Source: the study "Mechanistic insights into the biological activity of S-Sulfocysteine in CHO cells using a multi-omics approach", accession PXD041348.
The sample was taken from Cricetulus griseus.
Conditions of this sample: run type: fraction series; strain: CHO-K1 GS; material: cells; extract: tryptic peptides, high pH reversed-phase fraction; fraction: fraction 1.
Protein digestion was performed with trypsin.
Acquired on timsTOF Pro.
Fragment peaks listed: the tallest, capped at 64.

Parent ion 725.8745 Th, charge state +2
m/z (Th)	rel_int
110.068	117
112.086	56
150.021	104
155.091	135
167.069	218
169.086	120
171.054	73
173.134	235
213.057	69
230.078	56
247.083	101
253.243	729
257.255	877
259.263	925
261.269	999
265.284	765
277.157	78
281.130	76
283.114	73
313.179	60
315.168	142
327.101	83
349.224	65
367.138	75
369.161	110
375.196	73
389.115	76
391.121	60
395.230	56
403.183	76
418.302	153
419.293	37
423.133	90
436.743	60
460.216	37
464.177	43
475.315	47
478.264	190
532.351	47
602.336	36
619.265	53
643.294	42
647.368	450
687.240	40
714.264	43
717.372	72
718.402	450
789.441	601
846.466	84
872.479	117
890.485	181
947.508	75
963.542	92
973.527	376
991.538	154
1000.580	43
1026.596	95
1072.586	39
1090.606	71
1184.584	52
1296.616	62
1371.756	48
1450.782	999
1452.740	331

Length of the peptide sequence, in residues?
It has 12 residues.

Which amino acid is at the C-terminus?
Asparagine (N).

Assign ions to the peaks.
b6 = 789.441, b4 = 647.368, b5 = 718.402, b8-H2O = 973.527, b7 = 890.485, b8 = 991.538, b1 = 418.302, TVN internal = 315.168, b7-H2O = 872.479, a8 = 963.542, p-NH3(2+) = 717.372, b9 = 1090.606, y2-NH3 = 230.078, b2 = 475.315, b3 = 532.351, b9-H2O = 1072.586, y4 = 460.216

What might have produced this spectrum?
{"(tmtpro)-IGGDAATTVNNN": "99%"}

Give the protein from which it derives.
Far upstream element-binding protein 2 (Khsrp, A0A8C2LVL8), residues 89 to 100.

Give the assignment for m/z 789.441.
m/z: 789.441 | Ion: b6 | Description: the first 6 residues (IGGDAA), charge 1+